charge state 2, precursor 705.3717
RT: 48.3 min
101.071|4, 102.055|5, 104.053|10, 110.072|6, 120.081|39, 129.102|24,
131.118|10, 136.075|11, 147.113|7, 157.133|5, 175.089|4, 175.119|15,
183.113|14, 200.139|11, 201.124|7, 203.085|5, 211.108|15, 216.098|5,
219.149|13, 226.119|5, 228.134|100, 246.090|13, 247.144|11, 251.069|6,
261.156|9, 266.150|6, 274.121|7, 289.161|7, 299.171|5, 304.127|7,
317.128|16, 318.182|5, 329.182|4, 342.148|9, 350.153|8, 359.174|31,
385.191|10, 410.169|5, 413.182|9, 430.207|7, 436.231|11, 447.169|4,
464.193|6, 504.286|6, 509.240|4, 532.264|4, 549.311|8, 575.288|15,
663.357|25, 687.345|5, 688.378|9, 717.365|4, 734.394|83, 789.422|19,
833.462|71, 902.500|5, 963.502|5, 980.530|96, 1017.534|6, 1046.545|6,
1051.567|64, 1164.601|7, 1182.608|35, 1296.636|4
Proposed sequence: LNMAFVANLFNR
Assignment confidence: 99%
Calculated monoisotopic mass: 1408.7285 Da | Share of listed intensity explained: 75% | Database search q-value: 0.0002 | Neutral mass: 1408.729 Da | Residues whose order the peaks leave open: L1-N2
Peak labels:
* 228.134 = b2
* 980.530 = y8
* 734.394 = y6
* 833.462 = y7
* 1051.567 = y9
* 120.081 = Imm-F
* 1182.608 = y10
* 359.174 = b3
* 663.357 = y5
* 317.128 = int(NMA)
* 175.119 = y1
* 211.108 = b2-NH3
* 246.090 = int(NM)
* 219.149 = int(FV-CO)
* 436.231 = y3
* 200.139 = a2
* 247.144 = int(FV)
* 104.053 = Imm-M
* 342.148 = b3-NH3
* 413.182 = b4-NH3
* 549.311 = y4
* 350.153 = int(MAF)
* 430.207 = b4
* 289.161 = y2
* 464.193 = int(NMAF)
* 203.085 = int(MA)
* 963.502 = y8-NH3
* 318.182 = int(AFV)
* 299.171 = int(ANL)
* 717.365 = y6-NH3
* 175.089 = int(MA-CO)

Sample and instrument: The material is from Pocillopora acuta. enzyme=trypsin. Note that the data were acquired on Q Exactive HF with HCD fragmentation.